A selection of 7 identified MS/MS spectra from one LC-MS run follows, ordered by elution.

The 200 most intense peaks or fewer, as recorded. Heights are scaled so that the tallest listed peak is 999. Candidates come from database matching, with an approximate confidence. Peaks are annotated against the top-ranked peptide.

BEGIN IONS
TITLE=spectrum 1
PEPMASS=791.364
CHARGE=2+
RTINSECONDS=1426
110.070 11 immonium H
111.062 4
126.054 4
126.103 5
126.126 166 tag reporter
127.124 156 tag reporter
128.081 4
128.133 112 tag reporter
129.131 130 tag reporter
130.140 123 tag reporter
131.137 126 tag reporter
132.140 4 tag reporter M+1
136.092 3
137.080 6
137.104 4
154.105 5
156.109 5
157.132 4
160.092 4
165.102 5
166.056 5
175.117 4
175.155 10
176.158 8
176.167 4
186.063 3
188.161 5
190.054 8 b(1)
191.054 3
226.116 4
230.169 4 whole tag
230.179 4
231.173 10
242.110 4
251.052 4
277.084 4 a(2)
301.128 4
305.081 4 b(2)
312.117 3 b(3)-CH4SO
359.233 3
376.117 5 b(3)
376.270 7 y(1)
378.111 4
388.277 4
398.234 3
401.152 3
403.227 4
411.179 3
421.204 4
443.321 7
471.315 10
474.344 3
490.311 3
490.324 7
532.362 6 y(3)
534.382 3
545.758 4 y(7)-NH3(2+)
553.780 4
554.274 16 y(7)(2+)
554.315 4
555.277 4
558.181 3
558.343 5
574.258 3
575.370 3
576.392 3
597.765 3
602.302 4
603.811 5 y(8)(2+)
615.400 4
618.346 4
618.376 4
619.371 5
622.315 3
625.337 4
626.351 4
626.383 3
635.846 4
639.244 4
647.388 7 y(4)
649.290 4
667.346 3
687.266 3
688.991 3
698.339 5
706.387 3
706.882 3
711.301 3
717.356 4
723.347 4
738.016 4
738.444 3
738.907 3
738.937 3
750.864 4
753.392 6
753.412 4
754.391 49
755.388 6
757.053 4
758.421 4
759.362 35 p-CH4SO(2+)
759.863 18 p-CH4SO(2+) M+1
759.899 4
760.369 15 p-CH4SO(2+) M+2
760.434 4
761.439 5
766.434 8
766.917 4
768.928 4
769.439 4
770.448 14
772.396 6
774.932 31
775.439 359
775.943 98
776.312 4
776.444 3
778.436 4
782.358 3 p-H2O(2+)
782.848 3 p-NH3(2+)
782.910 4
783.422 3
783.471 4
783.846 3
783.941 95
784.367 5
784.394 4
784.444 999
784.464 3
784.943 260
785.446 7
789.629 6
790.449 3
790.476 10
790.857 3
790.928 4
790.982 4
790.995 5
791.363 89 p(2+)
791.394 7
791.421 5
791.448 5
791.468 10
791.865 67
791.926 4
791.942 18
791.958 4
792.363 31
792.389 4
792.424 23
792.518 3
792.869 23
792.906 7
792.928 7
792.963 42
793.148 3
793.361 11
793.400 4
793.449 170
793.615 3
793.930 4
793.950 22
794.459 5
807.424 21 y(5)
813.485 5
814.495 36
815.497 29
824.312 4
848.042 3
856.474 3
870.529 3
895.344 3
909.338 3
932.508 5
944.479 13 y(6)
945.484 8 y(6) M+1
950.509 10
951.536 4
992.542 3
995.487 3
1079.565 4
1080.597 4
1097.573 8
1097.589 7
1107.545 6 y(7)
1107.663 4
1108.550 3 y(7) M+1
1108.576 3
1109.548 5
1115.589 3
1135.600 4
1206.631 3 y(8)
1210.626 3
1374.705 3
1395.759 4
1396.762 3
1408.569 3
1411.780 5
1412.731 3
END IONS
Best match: [Acetyl]-M[Oxidation]DAVYHC[Carbamidomethyl]DGVK[TMT6plex] 90%
PTMs: acetylation on the N-terminus, oxidation on M1, carbamidomethylation on C7 and a TMT 6/10/11-plex tag on K11
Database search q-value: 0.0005
Order not shown by the fragments: G9-V10

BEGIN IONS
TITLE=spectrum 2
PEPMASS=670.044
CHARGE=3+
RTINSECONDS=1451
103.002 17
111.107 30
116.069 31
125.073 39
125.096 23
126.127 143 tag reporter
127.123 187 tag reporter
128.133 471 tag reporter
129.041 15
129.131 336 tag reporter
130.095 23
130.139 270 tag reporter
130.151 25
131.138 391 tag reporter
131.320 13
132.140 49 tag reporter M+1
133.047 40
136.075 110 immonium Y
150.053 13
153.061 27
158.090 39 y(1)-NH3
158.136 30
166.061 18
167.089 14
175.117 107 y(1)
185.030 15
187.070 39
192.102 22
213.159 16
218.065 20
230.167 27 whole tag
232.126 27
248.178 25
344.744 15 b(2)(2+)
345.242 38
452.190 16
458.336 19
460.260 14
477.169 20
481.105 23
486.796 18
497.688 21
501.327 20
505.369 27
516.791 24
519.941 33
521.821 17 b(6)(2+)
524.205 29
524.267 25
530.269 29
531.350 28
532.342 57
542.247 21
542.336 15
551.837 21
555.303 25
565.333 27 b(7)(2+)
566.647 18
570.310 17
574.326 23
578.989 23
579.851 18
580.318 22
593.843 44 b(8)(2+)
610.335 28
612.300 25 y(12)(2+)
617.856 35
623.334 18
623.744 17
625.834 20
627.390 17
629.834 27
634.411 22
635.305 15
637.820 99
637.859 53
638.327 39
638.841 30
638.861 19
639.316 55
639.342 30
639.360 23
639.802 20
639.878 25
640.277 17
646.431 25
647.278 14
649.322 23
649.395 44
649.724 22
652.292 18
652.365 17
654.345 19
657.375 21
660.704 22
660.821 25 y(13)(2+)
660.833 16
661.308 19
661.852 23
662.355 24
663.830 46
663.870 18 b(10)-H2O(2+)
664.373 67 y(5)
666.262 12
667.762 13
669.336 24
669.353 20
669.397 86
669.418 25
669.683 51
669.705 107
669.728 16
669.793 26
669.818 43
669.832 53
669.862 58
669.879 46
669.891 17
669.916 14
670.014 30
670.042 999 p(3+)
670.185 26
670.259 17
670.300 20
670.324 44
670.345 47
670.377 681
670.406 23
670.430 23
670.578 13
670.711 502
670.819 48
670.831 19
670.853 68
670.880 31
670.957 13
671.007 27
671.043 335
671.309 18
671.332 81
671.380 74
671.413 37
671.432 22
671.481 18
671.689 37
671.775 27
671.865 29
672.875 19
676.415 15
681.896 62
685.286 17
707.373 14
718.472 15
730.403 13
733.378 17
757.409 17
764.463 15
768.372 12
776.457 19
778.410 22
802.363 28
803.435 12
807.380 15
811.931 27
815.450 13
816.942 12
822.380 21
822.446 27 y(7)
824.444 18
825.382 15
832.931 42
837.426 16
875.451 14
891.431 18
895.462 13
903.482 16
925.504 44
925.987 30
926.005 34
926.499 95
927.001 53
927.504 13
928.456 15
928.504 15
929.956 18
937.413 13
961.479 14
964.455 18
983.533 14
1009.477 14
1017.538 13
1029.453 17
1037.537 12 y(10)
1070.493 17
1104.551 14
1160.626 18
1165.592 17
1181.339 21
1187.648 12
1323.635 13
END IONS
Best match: [TMT6plex]-TK[TMT6plex]PADASGSANYIVR 90%
PTMs: a TMT 6/10/11-plex tag on the N-terminus and a TMT 6/10/11-plex tag on K2
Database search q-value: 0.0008
Order not shown by the fragments: T1-K2, A4-D5, S9-A10, N11-V14

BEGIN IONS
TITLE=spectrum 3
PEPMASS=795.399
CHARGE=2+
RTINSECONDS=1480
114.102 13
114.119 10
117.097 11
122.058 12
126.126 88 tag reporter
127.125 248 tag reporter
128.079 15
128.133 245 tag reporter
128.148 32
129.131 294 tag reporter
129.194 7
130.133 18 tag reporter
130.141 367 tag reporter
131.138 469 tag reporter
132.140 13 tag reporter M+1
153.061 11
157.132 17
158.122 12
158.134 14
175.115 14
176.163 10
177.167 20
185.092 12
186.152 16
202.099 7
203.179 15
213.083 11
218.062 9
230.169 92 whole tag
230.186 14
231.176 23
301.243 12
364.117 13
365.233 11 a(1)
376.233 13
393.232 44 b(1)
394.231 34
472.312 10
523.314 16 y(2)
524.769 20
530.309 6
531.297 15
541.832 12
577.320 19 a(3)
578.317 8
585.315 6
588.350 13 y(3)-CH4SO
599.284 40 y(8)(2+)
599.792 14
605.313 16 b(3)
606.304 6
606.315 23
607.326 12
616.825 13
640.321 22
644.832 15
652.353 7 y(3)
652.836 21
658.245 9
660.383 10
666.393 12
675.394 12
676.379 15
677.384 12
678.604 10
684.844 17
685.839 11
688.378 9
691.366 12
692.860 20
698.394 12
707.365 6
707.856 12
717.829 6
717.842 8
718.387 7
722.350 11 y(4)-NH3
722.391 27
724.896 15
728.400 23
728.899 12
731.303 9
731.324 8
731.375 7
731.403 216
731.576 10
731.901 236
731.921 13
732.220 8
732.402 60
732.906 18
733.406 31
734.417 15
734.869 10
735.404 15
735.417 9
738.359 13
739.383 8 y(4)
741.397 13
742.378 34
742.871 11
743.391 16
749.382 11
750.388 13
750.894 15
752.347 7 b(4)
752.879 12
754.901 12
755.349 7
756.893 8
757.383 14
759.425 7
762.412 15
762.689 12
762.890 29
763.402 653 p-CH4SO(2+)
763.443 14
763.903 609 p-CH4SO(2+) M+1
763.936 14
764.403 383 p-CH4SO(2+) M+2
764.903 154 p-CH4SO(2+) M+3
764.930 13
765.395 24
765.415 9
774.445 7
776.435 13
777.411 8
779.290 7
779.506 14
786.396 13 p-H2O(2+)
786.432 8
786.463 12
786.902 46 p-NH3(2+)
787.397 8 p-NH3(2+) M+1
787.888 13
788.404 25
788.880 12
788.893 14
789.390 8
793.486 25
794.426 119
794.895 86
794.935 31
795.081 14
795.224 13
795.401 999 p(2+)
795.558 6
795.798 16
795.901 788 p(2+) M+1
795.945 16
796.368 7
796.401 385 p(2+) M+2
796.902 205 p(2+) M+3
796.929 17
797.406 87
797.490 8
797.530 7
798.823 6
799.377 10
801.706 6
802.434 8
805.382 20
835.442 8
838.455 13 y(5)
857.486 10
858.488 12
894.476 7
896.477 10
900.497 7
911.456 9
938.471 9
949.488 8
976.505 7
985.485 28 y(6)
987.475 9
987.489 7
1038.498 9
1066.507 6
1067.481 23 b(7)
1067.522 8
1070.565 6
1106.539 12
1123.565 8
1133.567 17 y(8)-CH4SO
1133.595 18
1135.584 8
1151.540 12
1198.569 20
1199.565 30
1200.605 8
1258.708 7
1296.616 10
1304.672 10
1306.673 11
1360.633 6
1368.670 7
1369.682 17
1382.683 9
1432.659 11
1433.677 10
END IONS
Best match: [TMT6plex]-YPDM[Oxidation]VSEM[Oxidation]K[TMT6plex] 90%
PTMs: a TMT 6/10/11-plex tag on the N-terminus, oxidation on M4, oxidation on M8 and a TMT 6/10/11-plex tag on K9
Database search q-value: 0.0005
Order not shown by the fragments: P2-D3, M8-K9

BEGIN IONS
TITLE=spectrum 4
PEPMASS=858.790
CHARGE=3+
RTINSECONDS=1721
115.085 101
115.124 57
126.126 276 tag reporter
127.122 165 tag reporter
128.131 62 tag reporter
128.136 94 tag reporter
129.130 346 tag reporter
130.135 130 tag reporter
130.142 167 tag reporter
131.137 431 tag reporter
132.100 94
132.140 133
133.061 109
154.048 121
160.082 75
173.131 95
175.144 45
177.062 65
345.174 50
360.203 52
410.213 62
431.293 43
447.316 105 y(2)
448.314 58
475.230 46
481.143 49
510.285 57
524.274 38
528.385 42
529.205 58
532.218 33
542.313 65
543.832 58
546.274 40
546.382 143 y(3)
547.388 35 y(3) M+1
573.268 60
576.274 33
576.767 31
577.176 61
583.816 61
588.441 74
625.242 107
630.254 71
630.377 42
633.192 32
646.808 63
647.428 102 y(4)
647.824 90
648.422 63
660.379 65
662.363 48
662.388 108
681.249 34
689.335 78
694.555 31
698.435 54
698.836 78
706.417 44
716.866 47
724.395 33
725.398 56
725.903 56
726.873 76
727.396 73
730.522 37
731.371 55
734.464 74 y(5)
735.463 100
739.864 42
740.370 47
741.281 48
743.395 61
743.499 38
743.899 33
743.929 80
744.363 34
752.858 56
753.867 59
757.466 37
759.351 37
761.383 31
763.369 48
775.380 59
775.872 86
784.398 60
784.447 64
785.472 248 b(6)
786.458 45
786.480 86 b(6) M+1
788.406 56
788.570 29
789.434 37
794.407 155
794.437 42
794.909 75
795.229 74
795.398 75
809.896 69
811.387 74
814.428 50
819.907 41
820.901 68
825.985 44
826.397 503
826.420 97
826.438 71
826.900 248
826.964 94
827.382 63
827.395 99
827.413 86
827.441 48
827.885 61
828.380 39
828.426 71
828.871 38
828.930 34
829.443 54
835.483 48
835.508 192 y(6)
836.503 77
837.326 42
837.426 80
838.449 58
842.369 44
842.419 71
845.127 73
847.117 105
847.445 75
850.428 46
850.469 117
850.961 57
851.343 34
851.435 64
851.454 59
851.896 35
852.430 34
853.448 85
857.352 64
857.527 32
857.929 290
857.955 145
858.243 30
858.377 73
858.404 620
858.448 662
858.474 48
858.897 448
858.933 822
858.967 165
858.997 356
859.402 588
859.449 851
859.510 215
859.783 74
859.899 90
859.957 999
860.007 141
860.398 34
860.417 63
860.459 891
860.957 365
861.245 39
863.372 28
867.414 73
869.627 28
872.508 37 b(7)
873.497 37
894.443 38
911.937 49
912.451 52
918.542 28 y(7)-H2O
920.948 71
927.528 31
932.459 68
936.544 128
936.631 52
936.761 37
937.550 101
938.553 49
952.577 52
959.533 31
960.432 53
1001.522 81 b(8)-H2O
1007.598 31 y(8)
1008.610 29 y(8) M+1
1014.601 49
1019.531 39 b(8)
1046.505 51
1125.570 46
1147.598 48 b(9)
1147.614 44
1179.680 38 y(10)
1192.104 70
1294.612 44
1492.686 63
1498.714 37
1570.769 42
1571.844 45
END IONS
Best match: [TMT6plex]-ASLQGVSM[Oxidation]QM[Oxidation]TTAATTSTVAK[TMT6plex] 90%
PTMs: a TMT 6/10/11-plex tag on the N-terminus, oxidation on M8, oxidation on M10 and a TMT 6/10/11-plex tag on K21
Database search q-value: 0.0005
Order not shown by the fragments: A1-V6, M10-T11, T12-A13, A14-T15, A20-K21

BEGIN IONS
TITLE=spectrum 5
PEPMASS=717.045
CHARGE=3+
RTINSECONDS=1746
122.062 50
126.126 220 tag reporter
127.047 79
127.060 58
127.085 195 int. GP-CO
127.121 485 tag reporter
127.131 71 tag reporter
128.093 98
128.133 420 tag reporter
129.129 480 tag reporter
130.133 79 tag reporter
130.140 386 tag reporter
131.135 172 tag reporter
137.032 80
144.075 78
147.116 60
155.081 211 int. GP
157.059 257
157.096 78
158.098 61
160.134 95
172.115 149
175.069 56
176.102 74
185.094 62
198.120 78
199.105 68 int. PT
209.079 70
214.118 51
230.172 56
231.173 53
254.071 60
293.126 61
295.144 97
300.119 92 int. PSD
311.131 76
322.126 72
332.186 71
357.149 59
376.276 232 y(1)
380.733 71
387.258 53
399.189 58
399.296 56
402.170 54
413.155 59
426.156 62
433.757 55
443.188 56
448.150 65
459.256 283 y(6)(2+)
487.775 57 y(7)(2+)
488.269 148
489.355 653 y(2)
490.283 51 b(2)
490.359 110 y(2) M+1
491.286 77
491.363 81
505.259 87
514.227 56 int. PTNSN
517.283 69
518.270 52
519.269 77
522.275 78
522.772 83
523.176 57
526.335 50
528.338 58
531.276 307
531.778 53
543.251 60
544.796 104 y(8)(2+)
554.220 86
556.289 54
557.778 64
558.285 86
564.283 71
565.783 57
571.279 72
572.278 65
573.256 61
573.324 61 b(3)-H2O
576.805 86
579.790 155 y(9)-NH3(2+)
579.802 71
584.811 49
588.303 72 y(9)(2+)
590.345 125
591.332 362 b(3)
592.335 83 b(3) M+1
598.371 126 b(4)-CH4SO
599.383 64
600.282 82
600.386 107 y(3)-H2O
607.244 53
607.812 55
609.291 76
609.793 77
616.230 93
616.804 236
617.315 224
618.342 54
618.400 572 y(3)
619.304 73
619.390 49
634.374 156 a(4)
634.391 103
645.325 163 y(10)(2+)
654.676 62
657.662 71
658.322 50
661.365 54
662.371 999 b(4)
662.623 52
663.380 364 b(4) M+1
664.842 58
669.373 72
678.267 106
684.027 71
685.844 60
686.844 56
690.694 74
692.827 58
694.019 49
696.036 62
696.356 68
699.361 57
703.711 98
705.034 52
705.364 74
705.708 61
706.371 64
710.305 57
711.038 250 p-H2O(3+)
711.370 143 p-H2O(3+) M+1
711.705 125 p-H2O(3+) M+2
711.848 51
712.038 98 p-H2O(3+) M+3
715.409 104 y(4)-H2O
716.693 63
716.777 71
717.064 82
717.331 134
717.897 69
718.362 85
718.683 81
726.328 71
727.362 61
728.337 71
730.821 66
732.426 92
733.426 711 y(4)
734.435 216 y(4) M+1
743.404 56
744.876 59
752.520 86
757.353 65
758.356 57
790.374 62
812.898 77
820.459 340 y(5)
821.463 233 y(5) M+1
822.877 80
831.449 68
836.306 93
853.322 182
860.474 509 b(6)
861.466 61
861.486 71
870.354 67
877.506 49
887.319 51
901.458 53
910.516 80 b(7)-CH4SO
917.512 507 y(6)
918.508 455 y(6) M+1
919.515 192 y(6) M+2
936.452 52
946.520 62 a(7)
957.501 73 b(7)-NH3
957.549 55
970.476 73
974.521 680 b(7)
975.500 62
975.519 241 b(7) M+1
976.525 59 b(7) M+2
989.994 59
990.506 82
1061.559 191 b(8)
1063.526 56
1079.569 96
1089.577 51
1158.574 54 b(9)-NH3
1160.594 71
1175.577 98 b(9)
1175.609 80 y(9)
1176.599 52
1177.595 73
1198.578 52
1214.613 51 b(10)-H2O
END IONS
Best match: [TMT6plex]-IM[Oxidation]TAPTNSNGPSDELK[TMT6plex] 99%
PTMs: a TMT 6/10/11-plex tag on the N-terminus, oxidation on M2 and a TMT 6/10/11-plex tag on K16
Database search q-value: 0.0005
Order not shown by the fragments: I1-M2, P5-T6

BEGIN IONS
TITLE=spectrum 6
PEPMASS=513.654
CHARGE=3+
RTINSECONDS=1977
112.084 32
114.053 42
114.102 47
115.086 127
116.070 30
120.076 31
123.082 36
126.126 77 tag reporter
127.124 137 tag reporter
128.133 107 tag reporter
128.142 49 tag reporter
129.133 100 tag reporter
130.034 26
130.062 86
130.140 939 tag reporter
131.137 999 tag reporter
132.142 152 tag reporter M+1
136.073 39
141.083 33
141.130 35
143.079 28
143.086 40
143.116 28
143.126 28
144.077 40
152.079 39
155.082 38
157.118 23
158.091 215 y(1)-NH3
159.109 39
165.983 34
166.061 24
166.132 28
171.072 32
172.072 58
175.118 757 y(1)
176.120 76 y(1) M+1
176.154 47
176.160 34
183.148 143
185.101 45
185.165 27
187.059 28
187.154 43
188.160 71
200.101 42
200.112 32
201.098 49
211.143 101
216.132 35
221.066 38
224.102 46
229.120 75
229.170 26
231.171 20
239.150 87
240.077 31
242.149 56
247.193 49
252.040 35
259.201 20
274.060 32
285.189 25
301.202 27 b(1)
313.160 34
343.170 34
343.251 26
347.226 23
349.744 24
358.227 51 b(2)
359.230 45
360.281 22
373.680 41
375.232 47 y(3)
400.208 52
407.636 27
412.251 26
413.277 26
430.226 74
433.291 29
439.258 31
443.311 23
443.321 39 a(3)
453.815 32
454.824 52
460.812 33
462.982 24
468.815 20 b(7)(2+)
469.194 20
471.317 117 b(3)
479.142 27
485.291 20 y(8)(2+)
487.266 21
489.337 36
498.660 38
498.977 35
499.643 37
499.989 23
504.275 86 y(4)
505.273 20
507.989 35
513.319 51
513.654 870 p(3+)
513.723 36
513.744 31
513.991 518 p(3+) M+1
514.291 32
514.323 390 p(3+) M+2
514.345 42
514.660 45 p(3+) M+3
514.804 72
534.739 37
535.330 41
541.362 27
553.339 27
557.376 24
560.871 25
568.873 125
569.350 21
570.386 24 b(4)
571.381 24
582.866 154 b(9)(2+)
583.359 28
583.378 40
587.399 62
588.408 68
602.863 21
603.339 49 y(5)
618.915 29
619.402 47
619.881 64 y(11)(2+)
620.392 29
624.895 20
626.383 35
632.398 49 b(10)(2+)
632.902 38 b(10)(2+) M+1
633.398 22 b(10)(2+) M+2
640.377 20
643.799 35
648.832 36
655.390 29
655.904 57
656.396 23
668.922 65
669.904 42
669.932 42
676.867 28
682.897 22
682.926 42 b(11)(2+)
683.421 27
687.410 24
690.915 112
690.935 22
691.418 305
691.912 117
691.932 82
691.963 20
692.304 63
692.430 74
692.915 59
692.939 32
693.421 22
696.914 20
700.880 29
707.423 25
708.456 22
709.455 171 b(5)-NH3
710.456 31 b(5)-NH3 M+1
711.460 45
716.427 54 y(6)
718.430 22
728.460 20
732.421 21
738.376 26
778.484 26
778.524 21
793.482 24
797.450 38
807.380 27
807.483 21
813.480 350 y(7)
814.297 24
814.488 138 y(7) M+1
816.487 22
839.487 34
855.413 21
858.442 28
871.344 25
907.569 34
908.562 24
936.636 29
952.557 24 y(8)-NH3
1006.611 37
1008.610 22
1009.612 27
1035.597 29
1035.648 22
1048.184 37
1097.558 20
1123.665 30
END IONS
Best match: [TMT6plex]-AGIVRPLVEVTR 99%
PTMs: a TMT 6/10/11-plex tag on the N-terminus
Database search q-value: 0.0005
Order not shown by the fragments: none

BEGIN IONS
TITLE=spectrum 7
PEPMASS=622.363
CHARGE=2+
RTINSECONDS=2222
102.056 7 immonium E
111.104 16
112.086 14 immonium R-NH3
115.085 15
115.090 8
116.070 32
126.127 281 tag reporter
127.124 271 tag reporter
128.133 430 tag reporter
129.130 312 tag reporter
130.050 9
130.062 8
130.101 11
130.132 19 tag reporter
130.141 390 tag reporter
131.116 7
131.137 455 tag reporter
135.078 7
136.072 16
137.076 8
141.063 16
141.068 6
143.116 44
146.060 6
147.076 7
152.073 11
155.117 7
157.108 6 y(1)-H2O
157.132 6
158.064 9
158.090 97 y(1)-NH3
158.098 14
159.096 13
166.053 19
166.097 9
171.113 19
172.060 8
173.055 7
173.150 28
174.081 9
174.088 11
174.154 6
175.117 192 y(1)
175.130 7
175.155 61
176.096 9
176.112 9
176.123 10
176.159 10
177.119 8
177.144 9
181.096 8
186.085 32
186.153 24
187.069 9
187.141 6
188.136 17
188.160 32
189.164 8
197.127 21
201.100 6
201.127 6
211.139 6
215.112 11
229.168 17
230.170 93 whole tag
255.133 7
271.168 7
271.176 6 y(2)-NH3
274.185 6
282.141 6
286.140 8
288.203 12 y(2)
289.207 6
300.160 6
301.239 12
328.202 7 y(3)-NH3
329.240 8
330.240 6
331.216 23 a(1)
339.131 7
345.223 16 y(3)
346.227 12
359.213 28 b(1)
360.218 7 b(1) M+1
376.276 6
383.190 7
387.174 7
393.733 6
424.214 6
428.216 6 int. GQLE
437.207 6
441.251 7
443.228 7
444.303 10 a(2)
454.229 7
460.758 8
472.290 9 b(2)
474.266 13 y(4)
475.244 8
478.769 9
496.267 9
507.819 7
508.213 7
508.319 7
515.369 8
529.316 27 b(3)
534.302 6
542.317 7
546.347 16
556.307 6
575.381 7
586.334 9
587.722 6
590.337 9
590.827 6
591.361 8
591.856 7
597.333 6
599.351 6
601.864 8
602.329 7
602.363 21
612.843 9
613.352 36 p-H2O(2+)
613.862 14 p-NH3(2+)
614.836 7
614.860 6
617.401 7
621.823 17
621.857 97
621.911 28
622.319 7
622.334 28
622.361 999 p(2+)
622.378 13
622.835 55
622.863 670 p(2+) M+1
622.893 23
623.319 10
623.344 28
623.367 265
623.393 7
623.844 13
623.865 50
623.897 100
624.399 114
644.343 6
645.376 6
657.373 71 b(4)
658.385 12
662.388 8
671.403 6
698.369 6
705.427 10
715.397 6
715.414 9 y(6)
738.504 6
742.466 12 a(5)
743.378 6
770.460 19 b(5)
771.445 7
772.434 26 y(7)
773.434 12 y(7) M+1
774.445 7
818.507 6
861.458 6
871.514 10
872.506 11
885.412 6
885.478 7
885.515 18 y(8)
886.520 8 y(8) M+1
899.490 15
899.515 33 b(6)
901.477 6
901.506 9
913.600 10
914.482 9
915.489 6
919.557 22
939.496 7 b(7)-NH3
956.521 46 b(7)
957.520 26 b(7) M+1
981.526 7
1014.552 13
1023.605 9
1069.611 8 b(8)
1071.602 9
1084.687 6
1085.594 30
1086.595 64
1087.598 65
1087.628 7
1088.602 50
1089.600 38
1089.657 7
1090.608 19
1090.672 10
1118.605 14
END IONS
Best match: [TMT6plex]-ELGQLEGLR 99%
PTMs: a TMT 6/10/11-plex tag on the N-terminus
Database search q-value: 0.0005
Order not shown by the fragments: none

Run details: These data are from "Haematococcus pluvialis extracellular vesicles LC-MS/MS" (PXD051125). Recorded for this sample: organism: Haematococcus pluvialis; material: extracellular vesicles from culture medium; treatment: high light (350 µmol/m2/s) and sodium acetate (45 mM) stress; extract: exosome protein extraction kit, tryptic peptides; method: TMT labelling, HPLC fractionation, LC-MS/MS. Peptides were generated by digestion with trypsin.